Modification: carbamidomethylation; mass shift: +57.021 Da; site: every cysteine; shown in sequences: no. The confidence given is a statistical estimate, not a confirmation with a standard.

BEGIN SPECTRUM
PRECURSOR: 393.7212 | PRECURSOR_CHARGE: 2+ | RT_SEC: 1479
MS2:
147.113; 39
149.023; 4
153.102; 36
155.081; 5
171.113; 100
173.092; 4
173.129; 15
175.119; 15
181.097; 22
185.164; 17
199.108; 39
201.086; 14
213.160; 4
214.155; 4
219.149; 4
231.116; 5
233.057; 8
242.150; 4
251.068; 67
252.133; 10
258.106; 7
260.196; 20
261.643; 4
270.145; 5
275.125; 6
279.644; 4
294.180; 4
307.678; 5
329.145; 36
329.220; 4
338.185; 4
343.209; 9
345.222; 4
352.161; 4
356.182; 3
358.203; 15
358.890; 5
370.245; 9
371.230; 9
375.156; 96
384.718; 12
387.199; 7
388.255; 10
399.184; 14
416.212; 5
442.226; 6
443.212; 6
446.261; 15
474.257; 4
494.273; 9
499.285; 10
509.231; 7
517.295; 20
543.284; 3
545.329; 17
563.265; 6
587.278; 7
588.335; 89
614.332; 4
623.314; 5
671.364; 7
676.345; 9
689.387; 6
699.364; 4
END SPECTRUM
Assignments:
a2+	171.113
y5+	588.335
b2+	199.108
y1+	147.113
AEQ internal	329.145
b2-H2O+	181.097
y4+	517.295
y2+	260.196
b4+	399.184
AE internal	201.086
precursor-H2O++	384.718
y3+	388.255
y4-H2O+	499.285
b3-H2O+	252.133
y3-NH3+	371.230
y3-H2O+	370.245
b5-H2O+	509.231
y6+	689.387
AEQL internal	442.226
TA-H2O internal	155.081
b3+	270.145
TA internal	173.092
a3+	242.150
Proposed peptides:
* [Delta:H(2)C(2)]-ATAEQLK (probable)
Mods: an acetaldehyde adduct on the N-terminus | Monoisotopic mass: 785.4283 Da | Mass error: -0.6 ppm | Intensity explained: 52% | Protein match: Albumin (Alb, P07724) | Precursor neutral mass: 785.428 Da

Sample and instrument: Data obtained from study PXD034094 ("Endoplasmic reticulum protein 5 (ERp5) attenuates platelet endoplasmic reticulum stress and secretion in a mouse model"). The biological source of the sample is Mus musculus. Experimental condition: genotype: wild type; material: platelet releasate; treatment: thrombin 0.5 U/ml; time: 5 min; sex: male. Digestion of the proteins employed trypsin. The measurements used Q Exactive HF as the mass spectrometer and HCD for fragmentation.